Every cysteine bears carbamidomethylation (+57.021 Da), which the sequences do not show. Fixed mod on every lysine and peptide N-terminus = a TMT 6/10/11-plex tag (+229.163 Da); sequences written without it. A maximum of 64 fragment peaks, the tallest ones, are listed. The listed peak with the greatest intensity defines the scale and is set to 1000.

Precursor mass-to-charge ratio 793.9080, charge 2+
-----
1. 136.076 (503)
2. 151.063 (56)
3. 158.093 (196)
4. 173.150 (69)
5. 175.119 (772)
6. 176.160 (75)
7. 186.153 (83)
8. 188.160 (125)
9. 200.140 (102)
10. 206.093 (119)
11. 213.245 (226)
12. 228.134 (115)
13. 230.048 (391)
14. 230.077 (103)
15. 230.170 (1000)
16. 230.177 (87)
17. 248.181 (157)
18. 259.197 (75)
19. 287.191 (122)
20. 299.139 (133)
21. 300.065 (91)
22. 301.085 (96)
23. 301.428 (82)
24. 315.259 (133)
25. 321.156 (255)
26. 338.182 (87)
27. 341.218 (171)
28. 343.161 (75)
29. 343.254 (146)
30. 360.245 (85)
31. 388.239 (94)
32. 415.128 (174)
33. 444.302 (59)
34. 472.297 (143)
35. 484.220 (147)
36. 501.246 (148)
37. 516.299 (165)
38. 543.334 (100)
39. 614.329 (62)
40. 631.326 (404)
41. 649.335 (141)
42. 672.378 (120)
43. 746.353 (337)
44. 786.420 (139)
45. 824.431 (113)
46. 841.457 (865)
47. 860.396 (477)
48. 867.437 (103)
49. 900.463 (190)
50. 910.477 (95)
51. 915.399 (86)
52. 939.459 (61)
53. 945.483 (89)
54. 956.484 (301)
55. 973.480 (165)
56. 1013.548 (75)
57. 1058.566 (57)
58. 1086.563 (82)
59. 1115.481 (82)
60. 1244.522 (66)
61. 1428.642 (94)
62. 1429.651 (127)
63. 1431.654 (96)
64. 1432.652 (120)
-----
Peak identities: {"y1": 175.119, "y2": 338.182, "y3": 501.246, "y4": 614.329, "y6": 841.457, "y7": 956.484, "b1": 287.191, "b2": 388.239, "b3": 516.299, "b4": 631.326, "b5": 746.353, "b6": 860.396, "b7": 973.480, "b8": 1086.563, "y1-NH3": 158.093, "y2-NH3": 321.156, "y3-NH3": 484.220, "y6-NH3": 824.431, "y7-NH3": 939.459, "a1": 259.197, "a2": 360.245, "a7": 945.483, "a8": 1058.566, "NL-CO internal": 200.140, "NL internal": 228.134, "N[Deamidated]N internal": 230.077, "NLL internal": 341.218, "N[Deamidated]NL internal": 343.161, "Y immonium": 136.076, "whole tag": 230.170}
Peptide candidates: {"GTQDN[Deamidated]NLLYYR": "99%"}
Mods: deamidation on N5
Elemental formula: C67[13C]4H108N17[15N]O23
Monoisotopic mass: 1585.7939 Da
Precursor error: +4.7 ppm
Cleavages seen: 10 of 10
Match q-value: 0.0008
Order taken from the database: none

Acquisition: The sample under study is from Mus musculus. Recorded for this sample: run type: fraction series; material: hippocampus; time: 12 months of age; extract: RIPA-insoluble fraction (8 M urea, 2% SDS); tmt mix: wild type and N40K transgenic; fraction: 33. The proteins had been digested by trypsin. MS/MS on Q Exactive HF, fragmentation by HCD.